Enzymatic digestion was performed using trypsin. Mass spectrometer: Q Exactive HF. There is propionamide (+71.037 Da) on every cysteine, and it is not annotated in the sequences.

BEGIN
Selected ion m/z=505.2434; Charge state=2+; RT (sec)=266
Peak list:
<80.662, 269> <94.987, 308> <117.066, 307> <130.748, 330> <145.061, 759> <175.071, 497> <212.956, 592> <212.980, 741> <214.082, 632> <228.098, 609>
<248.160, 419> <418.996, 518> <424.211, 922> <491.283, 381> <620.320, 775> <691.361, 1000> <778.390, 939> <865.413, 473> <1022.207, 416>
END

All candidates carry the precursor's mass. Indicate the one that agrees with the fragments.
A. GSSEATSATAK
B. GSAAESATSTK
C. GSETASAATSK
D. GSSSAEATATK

GSSSAEATATK (D). In terms of matched b and y ions, the counts are 3 for A, 3 for B, 2 for C and 7 for D.

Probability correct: 0.99
Fragment ions:
a2: 117.066
b2: 145.061
int. SS: 175.071
b3-H2O: 214.082
y2: 248.160
y9-H2O 2+: 424.211
y5: 491.283
y6: 620.320
y7: 691.361
y8: 778.390
y9: 865.413